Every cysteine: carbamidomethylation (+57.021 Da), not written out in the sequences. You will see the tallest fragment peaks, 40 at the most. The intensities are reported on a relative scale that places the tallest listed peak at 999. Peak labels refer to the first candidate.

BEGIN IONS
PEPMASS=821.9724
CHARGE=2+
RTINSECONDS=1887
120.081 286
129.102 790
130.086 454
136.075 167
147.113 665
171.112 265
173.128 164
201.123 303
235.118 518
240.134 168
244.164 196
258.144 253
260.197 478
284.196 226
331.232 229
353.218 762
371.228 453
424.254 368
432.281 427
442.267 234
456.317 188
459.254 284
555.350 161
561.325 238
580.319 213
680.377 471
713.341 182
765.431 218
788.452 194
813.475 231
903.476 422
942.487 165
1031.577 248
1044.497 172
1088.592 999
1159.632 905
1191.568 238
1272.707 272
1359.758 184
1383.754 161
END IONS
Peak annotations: 147.113 y1, 260.197 y2, 331.232 y3, 432.281 y4, 561.325 y5, 788.452 y7, 903.476 y8, 1031.577 y9, 1088.592 y10, 1159.632 y11, 580.319 y11++, 1272.707 y12, 1359.758 y13, 680.377 y13++, 765.431 y15++, 171.112 b2, 284.196 b3, 371.228 b4, 555.350 b6, 1383.754 b14, 129.102 y1-H2O, 130.086 y1-NH3, 353.218 b4-H2O, 173.128 internal-LS-CO, 201.123 internal-LS, 240.134 internal-GLS-H2O, 258.144 internal-GLS
Sequence: LGLSLAGKDQVETALK
Posterior probability: 0.99
Formula: C72H127N19O24; Precursor error: +0.1 ppm; From protein: Lymphatic vessel endothelial hyaluronic acid receptor 1 (LYVE1, Q9Y5Y7); Protein positions: 64-79; Taxon: Homo sapiens; Observed mass: 1641.930 Da; Order not fixed by the main ion series: Q10-V11

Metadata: The biological material was derived from Homo sapiens. Recorded for this sample: material: urine; clinical group: healthy; extract: protein fraction (ultrafiltration retentate, digested); fraction: fraction 6; method: LC-MS/MS, Q Exactive. The fragmentation method was HCD.